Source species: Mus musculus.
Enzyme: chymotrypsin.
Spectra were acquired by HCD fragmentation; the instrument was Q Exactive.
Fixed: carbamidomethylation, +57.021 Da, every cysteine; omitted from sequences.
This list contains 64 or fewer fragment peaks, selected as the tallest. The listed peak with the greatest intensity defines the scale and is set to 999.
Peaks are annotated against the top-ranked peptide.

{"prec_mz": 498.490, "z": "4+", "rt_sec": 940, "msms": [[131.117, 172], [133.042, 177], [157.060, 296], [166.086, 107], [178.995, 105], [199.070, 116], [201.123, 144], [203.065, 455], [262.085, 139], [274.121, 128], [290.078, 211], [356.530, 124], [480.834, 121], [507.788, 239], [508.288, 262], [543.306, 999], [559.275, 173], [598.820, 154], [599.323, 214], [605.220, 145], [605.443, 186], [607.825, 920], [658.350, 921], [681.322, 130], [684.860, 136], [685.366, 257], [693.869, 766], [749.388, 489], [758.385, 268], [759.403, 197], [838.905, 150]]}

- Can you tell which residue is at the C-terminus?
  Threonine, symbol T.

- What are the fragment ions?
  * 759.403 = y6
* 507.788 = y8^2
* 543.306 = y9^2
* 607.825 = y10^2
* 658.350 = y11^2
* 693.869 = y12^2
* 758.385 = y13^2
* 559.275 = y14^3
* 203.065 = b2
* 605.220 = b5
* 598.820 = y10-18^2
* 599.323 = y10-17^2
* 684.860 = y12-18^2
* 685.366 = y12-17^2
* 749.388 = y13-18^2
* 262.085 = int(CE-28)
* 274.121 = int(LC)
* 290.078 = int(CE)
* 133.042 = imm. C(cam)
* 508.288 = y8^2 13C

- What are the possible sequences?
  SDLCEATEAVRPEERKT
Match probability: 99%

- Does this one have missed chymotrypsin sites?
  Missed sites: 1, after L3.

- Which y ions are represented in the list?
  y6, y8, y9, y10, y11, y12, y13 and y14.

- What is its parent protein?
  ADAMTS-like protein 2 (Adamtsl2, Q7TSK7), residues 669 to 685.